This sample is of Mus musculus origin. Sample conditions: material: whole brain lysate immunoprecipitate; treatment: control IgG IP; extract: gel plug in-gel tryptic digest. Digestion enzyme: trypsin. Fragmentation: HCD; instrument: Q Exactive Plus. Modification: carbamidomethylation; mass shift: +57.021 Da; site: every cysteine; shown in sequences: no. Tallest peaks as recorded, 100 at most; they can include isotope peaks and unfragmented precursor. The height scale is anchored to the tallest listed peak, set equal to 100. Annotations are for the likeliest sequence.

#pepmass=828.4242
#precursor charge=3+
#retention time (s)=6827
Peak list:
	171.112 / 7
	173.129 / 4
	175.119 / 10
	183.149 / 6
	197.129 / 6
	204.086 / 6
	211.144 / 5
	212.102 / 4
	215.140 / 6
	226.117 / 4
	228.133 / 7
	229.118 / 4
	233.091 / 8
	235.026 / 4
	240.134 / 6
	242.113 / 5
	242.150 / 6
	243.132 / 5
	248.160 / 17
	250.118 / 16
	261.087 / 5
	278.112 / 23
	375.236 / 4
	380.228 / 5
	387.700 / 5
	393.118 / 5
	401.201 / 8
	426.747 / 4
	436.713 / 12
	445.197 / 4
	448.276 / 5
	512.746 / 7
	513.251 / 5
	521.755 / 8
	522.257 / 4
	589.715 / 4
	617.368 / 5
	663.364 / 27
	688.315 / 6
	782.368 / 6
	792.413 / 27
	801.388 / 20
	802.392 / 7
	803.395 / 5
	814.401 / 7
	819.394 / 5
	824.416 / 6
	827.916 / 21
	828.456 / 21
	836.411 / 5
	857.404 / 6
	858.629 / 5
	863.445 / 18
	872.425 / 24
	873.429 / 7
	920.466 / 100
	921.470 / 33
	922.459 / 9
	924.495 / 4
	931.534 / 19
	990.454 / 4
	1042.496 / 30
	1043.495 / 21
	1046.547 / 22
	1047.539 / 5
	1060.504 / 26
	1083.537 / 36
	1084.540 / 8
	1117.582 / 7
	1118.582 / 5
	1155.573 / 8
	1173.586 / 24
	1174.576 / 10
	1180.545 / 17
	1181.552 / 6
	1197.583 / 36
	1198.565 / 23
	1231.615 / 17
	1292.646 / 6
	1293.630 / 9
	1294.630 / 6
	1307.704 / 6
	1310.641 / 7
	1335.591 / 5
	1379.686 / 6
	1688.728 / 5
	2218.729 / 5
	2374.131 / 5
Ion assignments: 248.160 y2+; 448.276 y4+; 663.364 y6+; 792.413 y7+; 863.445 y8+; 920.466 y9+; 1083.537 y10+; 1197.583 y11+; 1310.641 y12+; 171.112 b1+; 688.315 b5+; 801.388 b6+; 401.201 b6++; 872.425 b7+; 436.713 b7++; 1060.504 b9+; 1173.586 b10+; 387.700 y7-H2O++; 1180.545 y11-NH3+; 1292.646 y12-H2O+; 1293.630 y12-NH3+; 1042.496 b9-H2O+; 521.755 b9-H2O++; 1155.573 b10-H2O+; 197.129 internal TL-H2O; 215.140 internal TL; 228.133 internal LN; 242.150 internal QI; 250.118 internal NY-CO; 278.112 internal NY; 522.257 b9-H2O++ isotope; 802.392 b6+ isotope; 803.395 b6+ 2nd isotope; 873.429 b7+ isotope; 921.470 y9+ isotope; 1043.495 b9-H2O+ isotope; 1084.540 y10+ isotope; 1181.552 y11-NH3+ isotope; 1294.630 y12-NH3+ isotope
Peptide call: [Acetyl]-KNQM[Oxidation]QIASTLLNYGAETNTVTK
Confidence in the match: 90%
Modified residues: acetylation on the N-terminus and oxidation on M4
Precursor error: +5.4 ppm
Explained intensity: 64%
Bonds covered: 14 of 21
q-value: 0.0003
Observed mass: 2482.251 Da
Residues whose order the peaks leave open: N2-Q5, S8-T9, T17-N18, T19-V20, T21-K22